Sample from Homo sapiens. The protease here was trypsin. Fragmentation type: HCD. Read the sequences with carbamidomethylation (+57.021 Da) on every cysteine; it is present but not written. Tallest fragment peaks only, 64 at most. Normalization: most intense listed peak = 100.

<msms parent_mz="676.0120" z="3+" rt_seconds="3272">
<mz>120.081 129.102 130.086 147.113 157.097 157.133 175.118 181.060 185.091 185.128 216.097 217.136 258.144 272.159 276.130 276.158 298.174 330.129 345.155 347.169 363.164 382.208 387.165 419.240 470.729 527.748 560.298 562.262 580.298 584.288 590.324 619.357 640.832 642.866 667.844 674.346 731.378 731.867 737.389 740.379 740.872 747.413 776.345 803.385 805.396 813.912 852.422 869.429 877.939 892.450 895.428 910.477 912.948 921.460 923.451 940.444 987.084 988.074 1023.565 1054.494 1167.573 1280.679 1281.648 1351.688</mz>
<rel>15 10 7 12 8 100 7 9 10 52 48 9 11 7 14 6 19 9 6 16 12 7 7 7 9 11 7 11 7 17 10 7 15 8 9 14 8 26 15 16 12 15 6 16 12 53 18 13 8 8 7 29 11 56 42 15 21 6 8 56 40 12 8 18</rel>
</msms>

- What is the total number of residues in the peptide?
  Number of residues: 18.

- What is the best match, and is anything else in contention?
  {"ALSQFQAILNHENGNLEK": "99%"}

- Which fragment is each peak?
  157.133 = a2 | 1054.494 = y9 | 921.460 = y16 2+ | 813.912 = y14 2+ | 185.128 = b2 | 216.097 = int. SQ | 1167.573 = y10 | 731.867 = y13-NH3 2+ | 1351.688 = y12 | 584.288 = y10 2+ | 740.379 = y13 2+ | 347.169 = int. FQA | 803.385 = y7 | 120.081 = Imm-F | 940.444 = y8 | 640.832 = y11 2+ | 674.346 = y6 | 869.429 = y15-NH3 2+ | 363.164 = int. SQF | 805.396 = y14-NH3 2+ | 147.113 = y1 | 912.948 = y16-NH3 2+ | 258.144 = y2-H2O | 527.748 = y9 2+ | 129.102 = y1-H2O | 470.729 = y8 2+ | 667.844 = b12-H2O 2+ | 731.378 = y13-H2O 2+ | 877.939 = y15 2+ | 272.159 = b3 | 382.208 = b4-H2O | 130.086 = y1-NH3 | 560.298 = y5 | 276.158 = y2 | 345.155 = int. SQF-H2O

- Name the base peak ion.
  The ion at m/z 157.133 is a2, corresponding to the first 2 residues (AL), charge 1+, minus CO.